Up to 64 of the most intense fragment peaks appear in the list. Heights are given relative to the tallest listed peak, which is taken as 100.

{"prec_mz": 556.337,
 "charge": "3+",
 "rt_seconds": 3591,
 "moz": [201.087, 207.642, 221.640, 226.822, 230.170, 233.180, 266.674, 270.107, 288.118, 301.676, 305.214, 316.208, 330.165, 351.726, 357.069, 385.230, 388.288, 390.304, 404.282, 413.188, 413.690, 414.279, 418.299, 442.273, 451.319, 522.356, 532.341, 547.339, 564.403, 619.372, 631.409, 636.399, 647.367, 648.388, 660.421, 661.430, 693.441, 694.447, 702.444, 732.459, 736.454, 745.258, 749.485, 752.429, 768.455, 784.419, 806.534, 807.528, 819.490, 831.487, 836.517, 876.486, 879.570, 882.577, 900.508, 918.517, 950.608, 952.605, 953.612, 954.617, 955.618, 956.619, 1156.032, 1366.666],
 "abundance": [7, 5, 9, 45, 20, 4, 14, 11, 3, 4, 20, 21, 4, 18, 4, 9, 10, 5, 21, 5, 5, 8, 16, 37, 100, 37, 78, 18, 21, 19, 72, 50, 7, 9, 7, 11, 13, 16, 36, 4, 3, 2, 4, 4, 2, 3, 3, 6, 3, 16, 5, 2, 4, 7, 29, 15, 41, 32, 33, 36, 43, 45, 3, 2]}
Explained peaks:
- AE internal, 201.087
- AES-H2O internal, 270.107
- AES internal, 288.118
- intact tag, 305.214
- ESL internal, 330.165
- b1, 404.282
- y1, 451.319
- y2, 522.356
- b2, 532.341
- y3-NH3, 619.372
- b3, 631.409
- y3, 636.399
- b4, 702.444
- y4-NH3, 732.459
- y4, 749.485
- y5-NH3, 819.490
- b5, 831.487
- y5, 836.517
- b6-H2O, 900.508
- b6, 918.517
Candidates, best first:
1. (tmtpro)-VQVAESLNAK(tmtpro) | very strong, 99%
Chemical formula: C61[13C]14H129N15[15N]4O22
Cleavages seen: 9 of 9
From protein: Serine protease, subtilase family (Bd1444, Q6MN19)
Position in protein: 639-648
Precursor neutral mass: 1665.989 Da
Order not fixed by the main ion series: none

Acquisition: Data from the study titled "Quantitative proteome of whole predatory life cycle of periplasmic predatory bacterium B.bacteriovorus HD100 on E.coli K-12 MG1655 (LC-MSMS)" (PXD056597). Species of origin: Bdellovibrio bacteriovorus HD100. Protein cleavage by trypsin. The instrument was Orbitrap Fusion Lumos.